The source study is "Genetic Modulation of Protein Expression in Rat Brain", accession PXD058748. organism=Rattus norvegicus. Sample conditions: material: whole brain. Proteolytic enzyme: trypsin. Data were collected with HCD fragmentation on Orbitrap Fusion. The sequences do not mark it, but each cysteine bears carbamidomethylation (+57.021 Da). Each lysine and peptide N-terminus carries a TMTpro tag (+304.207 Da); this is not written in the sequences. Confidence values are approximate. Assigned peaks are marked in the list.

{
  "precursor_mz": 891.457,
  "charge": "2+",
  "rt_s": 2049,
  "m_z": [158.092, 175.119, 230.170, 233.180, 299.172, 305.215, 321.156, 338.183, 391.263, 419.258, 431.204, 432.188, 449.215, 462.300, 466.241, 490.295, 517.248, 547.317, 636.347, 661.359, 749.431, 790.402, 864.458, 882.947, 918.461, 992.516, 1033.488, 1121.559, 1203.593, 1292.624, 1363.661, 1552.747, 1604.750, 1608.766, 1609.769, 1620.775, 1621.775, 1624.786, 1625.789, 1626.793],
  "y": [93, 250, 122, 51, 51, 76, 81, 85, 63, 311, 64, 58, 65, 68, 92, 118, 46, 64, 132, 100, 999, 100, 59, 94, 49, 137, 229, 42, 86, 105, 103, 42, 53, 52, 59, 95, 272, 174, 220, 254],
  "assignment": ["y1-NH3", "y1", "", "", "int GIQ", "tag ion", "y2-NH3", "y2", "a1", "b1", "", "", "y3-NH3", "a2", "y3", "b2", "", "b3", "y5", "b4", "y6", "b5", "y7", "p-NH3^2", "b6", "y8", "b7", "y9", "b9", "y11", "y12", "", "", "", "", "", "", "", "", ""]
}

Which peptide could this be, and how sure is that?
* NAGNEQDLGIQYR, very strong